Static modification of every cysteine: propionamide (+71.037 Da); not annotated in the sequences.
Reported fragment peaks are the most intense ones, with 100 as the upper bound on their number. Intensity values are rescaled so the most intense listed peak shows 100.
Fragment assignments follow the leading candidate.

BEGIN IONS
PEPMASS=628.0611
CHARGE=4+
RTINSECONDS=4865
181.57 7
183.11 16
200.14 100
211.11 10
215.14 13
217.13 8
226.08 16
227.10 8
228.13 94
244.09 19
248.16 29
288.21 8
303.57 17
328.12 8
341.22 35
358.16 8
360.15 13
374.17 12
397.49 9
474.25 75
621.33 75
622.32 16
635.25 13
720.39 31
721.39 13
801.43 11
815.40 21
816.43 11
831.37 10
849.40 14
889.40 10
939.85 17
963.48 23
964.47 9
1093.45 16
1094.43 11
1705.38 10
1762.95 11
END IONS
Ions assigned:
200.14  a2
211.11  b2-NH3
215.14  int(TI)
227.10  int(PE)
228.13  b2
244.09  int(DQ)
248.16  y2
341.22  b3
358.16  int(IED)
360.15  int(PFD)
374.17  int(FPE)
474.25  y4
621.33  y5
635.25  int(PFDQM(+15.99))
720.39  y6
963.48  y8
ID: NIIPFDQM(+15.99)TIEDLNEVFPETK [90%]
Modifications: oxidation on M8; Formula: C112H173N25O38S; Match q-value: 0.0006; Residues whose order the peaks leave open: N1-I2, P4-L13, N14-E15, P18-E19, T20-K21

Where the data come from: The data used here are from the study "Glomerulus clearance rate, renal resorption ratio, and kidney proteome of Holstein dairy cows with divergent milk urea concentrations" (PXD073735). Biological source: Bos taurus. Sample conditions: strain: German Holstein; material: kidney cortex and medulla; medium: total mixed ration, 15% crude protein. The protease used was trypsin. Which instrument? Q Exactive HF.